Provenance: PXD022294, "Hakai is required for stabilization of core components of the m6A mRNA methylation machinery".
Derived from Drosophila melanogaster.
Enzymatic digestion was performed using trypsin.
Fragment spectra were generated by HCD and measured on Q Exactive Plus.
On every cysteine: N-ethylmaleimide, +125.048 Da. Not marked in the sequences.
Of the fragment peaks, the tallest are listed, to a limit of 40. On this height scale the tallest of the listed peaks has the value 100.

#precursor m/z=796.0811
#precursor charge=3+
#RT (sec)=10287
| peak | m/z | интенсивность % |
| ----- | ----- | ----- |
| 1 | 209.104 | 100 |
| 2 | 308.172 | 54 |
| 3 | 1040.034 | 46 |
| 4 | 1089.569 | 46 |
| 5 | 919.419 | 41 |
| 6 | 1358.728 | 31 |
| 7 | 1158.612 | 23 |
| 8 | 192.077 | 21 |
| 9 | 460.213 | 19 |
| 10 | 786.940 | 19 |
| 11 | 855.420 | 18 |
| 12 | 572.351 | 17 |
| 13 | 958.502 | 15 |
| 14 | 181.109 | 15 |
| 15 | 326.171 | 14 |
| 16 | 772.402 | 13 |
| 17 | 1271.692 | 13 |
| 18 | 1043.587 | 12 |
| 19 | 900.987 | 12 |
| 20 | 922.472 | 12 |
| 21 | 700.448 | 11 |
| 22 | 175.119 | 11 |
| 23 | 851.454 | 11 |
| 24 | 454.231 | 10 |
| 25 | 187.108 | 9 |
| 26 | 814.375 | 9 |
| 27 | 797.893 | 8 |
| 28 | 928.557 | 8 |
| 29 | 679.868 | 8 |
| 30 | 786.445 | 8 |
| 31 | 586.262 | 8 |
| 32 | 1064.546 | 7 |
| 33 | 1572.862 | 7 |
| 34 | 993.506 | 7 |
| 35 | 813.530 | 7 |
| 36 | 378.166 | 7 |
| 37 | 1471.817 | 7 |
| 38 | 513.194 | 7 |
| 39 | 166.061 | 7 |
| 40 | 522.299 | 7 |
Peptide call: AHVYDVETLSLDDDLKNAVIR (prob. 0.99)
Calculated mass: 2385.2176 Da
Precursor error: +1.6 ppm
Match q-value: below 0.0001
Taxon: Drosophila melanogaster
Fragment annotation: 175.12 [y1], 181.11 [a2], 209.10 [b2], 308.17 [b3], 378.17 [internal VYD], 522.30 [y9^2], 572.35 [y5], 586.26 [b5], 679.87 [y12^2], 700.45 [y6], 772.40 [y20^3], 786.94 [y14^2], 813.53 [y7], 814.38 [b7], 851.45 [y15^2], 900.99 [y16^2], 928.56 [y8], 958.50 [y17^2], 1040.03 [y18^2], 1043.59 [y9], 1089.57 [y19^2], 1158.61 [y10], 1271.69 [y11], 1358.73 [y12], 1471.82 [y13], 1572.86 [y14]